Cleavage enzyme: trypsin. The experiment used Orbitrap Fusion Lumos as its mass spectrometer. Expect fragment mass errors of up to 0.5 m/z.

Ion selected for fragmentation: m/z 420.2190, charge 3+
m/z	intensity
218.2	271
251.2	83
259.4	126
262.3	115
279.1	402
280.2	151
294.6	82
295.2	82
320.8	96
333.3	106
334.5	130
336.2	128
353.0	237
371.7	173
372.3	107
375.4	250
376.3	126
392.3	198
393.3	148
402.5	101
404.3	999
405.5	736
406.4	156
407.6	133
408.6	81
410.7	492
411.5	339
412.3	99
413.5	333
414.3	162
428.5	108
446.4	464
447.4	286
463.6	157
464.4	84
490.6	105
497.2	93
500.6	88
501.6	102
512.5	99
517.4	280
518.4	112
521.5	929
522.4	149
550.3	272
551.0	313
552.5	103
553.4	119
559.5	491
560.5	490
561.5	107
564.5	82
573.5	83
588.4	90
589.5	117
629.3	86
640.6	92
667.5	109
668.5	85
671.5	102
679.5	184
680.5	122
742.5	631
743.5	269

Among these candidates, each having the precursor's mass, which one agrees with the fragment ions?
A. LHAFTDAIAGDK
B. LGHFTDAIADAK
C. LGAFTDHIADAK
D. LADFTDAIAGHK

Choice B (LGHFTDAIADAK). Matched b and y ions stand at 3 for A, 17 for B, 12 for C and 4 for D.

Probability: 99%
Fragment ions:
m/z 218.2: y2
m/z 279.1: b5^2
m/z 333.3: y3
m/z 336.2: b6^2
m/z 404.3: y4
m/z 428.5: b8^2
m/z 517.4: y5
m/z 518.4: y5+i
m/z 521.5: b10^2
m/z 573.5: y11^2
m/z 588.4: y6
m/z 671.5: b6
m/z 742.5: b7
m/z 743.5: b7+i